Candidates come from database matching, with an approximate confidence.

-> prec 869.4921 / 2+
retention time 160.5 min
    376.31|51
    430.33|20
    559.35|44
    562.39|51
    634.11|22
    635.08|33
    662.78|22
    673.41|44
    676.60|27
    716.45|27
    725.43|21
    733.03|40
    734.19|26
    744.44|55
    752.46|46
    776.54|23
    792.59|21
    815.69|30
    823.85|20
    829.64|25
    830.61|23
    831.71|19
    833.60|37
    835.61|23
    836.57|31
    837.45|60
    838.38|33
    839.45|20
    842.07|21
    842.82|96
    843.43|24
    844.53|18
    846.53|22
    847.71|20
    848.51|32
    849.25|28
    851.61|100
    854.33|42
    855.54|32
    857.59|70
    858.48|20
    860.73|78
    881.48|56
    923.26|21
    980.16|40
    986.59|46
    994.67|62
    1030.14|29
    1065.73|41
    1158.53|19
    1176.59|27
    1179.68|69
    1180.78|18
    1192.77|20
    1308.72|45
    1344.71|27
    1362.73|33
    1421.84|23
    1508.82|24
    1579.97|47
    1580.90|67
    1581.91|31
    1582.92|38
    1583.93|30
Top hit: (tmt)-SLENAIEW(kyn)SVK(tmt) (confidence 90%)
PTMs: a TMT 6/10/11-plex tag on the N-terminus, oxidation to kynurenine on W8 and a TMT 6/10/11-plex tag on K11 | Share of listed intensity explained: 41% | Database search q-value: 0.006 | Source protein: Protein phosphatase methylesterase 1 (Ppme1, Q8BVQ5) | Position in protein: 207-217 | Order taken from the database: S9-V10
Ions assigned:
    376.31|51 <y1>
    430.33|20 <b2>
    559.35|44 <b3>
    562.39|51 <y3>
    634.11|22 <unassigned>
    635.08|33 <unassigned>
    662.78|22 <unassigned>
    673.41|44 <b4>
    676.60|27 <unassigned>
    716.45|27 <a5>
    725.43|21 <unassigned>
    733.03|40 <unassigned>
    734.19|26 <unassigned>
    744.44|55 <b5>
    752.46|46 <y4>
    776.54|23 <unassigned>
    792.59|21 <unassigned>
    815.69|30 <unassigned>
    823.85|20 <unassigned>
    829.64|25 <unassigned>
    830.61|23 <unassigned>
    831.71|19 <unassigned>
    833.60|37 <unassigned>
    835.61|23 <unassigned>
    836.57|31 <unassigned>
    837.45|60 <unassigned>
    838.38|33 <unassigned>
    839.45|20 <unassigned>
    842.07|21 <unassigned>
    842.82|96 <unassigned>
    843.43|24 <unassigned>
    844.53|18 <unassigned>
    846.53|22 <unassigned>
    847.71|20 <unassigned>
    848.51|32 <unassigned>
    849.25|28 <unassigned>
    851.61|100 <unassigned>
    854.33|42 <unassigned>
    855.54|32 <unassigned>
    857.59|70 <b6>
    858.48|20 <b6 isotope>
    860.73|78 <precursor-H2O^2+>
    881.48|56 <y5>
    923.26|21 <unassigned>
    980.16|40 <unassigned>
    986.59|46 <b7>
    994.67|62 <y6>
    1030.14|29 <unassigned>
    1065.73|41 <y7>
    1158.53|19 <unassigned>
    1176.59|27 <b8>
    1179.68|69 <y8>
    1180.78|18 <y8 isotope>
    1192.77|20 <unassigned>
    1308.72|45 <y9>
    1344.71|27 <b10-H2O>
    1362.73|33 <b10>
    1421.84|23 <y10>
    1508.82|24 <unassigned>
    1579.97|47 <unassigned>
    1580.90|67 <unassigned>
    1581.91|31 <unassigned>
    1582.92|38 <unassigned>
    1583.93|30 <unassigned>

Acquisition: In terms of species, the sample is from Mus musculus. Proteolysis was carried out with trypsin. Peptides were fragmented with CID and the spectra were recorded on Orbitrap Fusion Lumos. The fragment scans are low resolution (about ±0.5 m/z).